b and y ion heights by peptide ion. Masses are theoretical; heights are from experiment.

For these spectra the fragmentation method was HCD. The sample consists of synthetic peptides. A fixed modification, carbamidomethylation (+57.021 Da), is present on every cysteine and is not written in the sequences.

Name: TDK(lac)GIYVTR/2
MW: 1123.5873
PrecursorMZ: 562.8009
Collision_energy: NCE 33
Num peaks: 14
175.1190 16 y1
217.0819 8 b2
276.1666 11 y2
375.2350 12 y3
417.1980 10 b3
454.7636 13 y7++
474.2195 8 b4
512.2771 1 y8++
538.2984 49 y4
587.3035 2 b5
651.3824 17 y5
708.4039 100 y6
908.5200 34 y7
1023.5469 8 y8

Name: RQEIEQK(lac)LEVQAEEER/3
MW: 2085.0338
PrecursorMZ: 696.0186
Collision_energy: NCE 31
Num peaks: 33
175.1190 36 y1
281.6270 3 y4++
285.1670 4 b2
304.1616 27 y2
328.6718 1 b5++
381.1748 4 y6++
392.7010 1 b6++
414.2096 17 b3
430.7090 2 y7++
433.2041 16 y3
492.7591 92 b7++
527.2936 27 b4
549.3011 15 b8++
551.7724 3 y9++
562.2467 36 y4
613.8224 22 b9++
633.2839 66 y5
651.8304 1 y10++
656.3362 35 b5
663.3566 5 b10++
727.3859 4 b11++
761.3424 76 y6
762.9045 3 b12++
784.3948 60 b6
860.4108 81 y7
984.5109 73 b7
989.4534 100 y8
1097.5950 27 b8
1102.5375 36 y9
1226.6376 29 b9
1302.6536 7 y10
1325.7059 4 b10
1453.7645 1 b11

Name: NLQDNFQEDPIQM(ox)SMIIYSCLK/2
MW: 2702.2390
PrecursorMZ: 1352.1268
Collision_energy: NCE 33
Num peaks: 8
147.1128 65 y1
228.1343 100 b2
260.1969 68 y2
356.1928 95 b3
471.2198 59 b4
585.2627 28 b5
732.3311 43 b6
1104.4592 27 b9

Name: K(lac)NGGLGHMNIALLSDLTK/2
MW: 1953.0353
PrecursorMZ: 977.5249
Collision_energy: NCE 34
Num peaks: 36
147.1128 51 y1
248.1605 100 y2
315.1663 32 b2
361.2445 47 y3
372.1878 18 b3
429.2092 20 b4
476.2715 12 y4
491.2322 20 b9++
547.7742 24 b10++
563.3035 88 y5
583.2928 42 b11++
639.8348 17 b12++
676.3876 53 y6
678.3712 10 y12++
706.8820 9 y13++
736.3737 55 b7
739.8928 4 b14++
789.4716 39 y7
797.4063 5 b15++
820.4454 23 y16++
860.5088 47 y8
867.4141 33 b8
877.4669 7 y17++
973.5928 19 y9
981.4571 42 b9
1087.6357 38 y10
1094.5411 44 b10
1165.5782 65 b11
1218.6763 45 y11
1278.6624 57 b12
1355.7351 18 y12
1391.7463 20 b13
1412.7566 36 y13
1593.8053 24 b15
1639.8835 6 y16
1706.8894 6 b16

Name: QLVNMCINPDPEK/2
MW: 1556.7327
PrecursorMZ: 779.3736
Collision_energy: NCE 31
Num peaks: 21
147.1128 28 y1
242.1499 51 b2
276.1554 10 y2
341.2183 19 b3
373.2082 100 y3
455.2613 1 b4
486.7264 2 y8++
488.2351 10 y4
585.2878 49 y5
586.3018 10 b5
699.3308 30 y6
715.3444 1 y12++
746.3324 3 b6
812.4149 13 y7
859.4164 3 b7
972.4455 35 y8
973.4594 12 b8
1103.4860 14 y9
1217.5289 28 y10
1316.5973 20 y11
1429.6814 1 y12

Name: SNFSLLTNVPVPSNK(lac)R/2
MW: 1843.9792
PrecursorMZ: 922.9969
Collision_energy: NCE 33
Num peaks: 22
175.1190 6 y1
202.0822 12 b2
349.1506 7 b3
375.2350 1 y2
436.1827 4 b4
489.2780 1 y3
549.2667 4 b5
576.3100 1 y4
662.3508 3 b6
673.3628 38 y5
763.3985 2 b7
772.4312 3 y6
869.4839 100 y7
877.4414 1 b8
968.5524 13 y8
976.5098 4 b9
1082.5953 18 y9
1183.6429 31 y10
1296.7271 17 y11
1409.8110 3 y12
1496.8431 3 y13
1643.9115 1 y14

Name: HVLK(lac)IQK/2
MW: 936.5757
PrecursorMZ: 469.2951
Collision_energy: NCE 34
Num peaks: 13
147.1128 100 y1
237.1346 97 b2
275.1714 19 y2
275.6710 21 b4++
332.2130 50 b5++
350.2187 46 b3
388.2554 25 y3
550.3348 81 b4
588.3715 20 y4
663.4188 31 b5
701.4556 62 y5
791.4774 6 b6
800.5240 36 y6

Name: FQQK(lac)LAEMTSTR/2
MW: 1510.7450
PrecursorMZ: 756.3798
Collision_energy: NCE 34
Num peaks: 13
175.1190 25 y1
276.1343 42 b2
276.1666 4 y2
363.1987 11 y3
404.1928 21 b3
464.2463 15 y4
595.2868 32 y5
604.3090 9 b4
724.3294 37 y6
795.3665 99 y7
908.4506 100 y8
1108.5667 59 y9
1236.6252 73 y10

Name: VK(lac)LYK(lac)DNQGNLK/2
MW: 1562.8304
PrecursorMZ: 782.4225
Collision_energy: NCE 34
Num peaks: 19
147.1128 10 y1
260.1969 7 y2
300.1918 100 b2
337.1850 2 y6++
374.2398 5 y3
413.2758 29 b3
431.2613 21 y4
494.7565 1 y8++
559.3198 7 y5
576.2882 4 y9++
576.3392 3 b4
673.3628 25 y6
732.8883 2 y11++
776.4553 1 b5
788.3897 38 y7
988.5058 48 y8
1151.5691 67 y9
1264.6532 76 y10
1464.7693 2 y11